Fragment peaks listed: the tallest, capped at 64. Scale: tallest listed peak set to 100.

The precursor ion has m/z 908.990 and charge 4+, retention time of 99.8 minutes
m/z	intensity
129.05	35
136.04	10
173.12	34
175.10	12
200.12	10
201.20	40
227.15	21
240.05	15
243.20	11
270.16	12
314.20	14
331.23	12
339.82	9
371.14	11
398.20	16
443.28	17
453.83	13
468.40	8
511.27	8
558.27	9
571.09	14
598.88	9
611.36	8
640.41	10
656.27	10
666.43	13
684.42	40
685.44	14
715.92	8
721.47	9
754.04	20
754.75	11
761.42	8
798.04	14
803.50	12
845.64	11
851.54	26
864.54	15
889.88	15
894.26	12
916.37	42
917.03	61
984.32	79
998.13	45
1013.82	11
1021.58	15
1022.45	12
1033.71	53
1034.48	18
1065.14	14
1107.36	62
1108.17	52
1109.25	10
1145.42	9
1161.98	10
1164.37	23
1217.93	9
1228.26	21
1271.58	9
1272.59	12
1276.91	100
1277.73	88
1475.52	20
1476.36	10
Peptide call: SLIEKIPTAKPELFAYPLDWSIVDTTLMERR, high, 99%
Modified residues: none | Molecular formula: C167H266N40O48S | Bonds covered: 16 of 30 | Precursor neutral mass: 3631.931 Da
Peaks accounted for:
129.05	35	?
136.04	10	imm. Y
173.12	34	a2+
175.10	12	y1+
200.12	10	?
201.20	40	b2+
227.15	21	?
240.05	15	?
243.20	11	?
270.16	12	?
314.20	14	b3+
331.23	12	y2+
339.82	9	?
371.14	11	?
398.20	16	?
443.28	17	b4+
453.83	13	y7++
468.40	8	b9-H2O++
511.27	8	y8++
558.27	9	?
571.09	14	?
598.88	9	?
611.36	8	y15+++
640.41	10	?
656.27	10	?
666.43	13	b6-H2O+
684.42	40	b6+
685.44	14	b6+ isotope
715.92	8	?
721.47	9	?
754.04	20	y12++
754.75	11	?
761.42	8	?
798.04	14	?
803.50	12	?
845.64	11	?
851.54	26	y21+++
864.54	15	b8-H2O+
889.88	15	?
894.26	12	y22+++
916.37	42	y15++
917.03	61	?
984.32	79	y25+++
998.13	45	y16++
1013.82	11	?
1021.58	15	y8+
1022.45	12	y8+ isotope
1033.71	53	y17++
1034.48	18	?
1065.14	14	?
1107.36	62	y18++
1108.17	52	?
1109.25	10	?
1145.42	9	?
1161.98	10	?
1164.37	23	?
1217.93	9	?
1228.26	21	y20++
1271.58	9	?
1272.59	12	?
1276.91	100	y21++
1277.73	88	?
1475.52	20	y25++
1476.36	10	?

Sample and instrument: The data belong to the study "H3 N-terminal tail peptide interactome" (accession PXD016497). Origin (species): Xenopus laevis. Enzyme: trypsin. The instrument was Orbitrap Fusion, and the fragmentation method was HCD. Expect fragment mass errors of up to 0.5 m/z.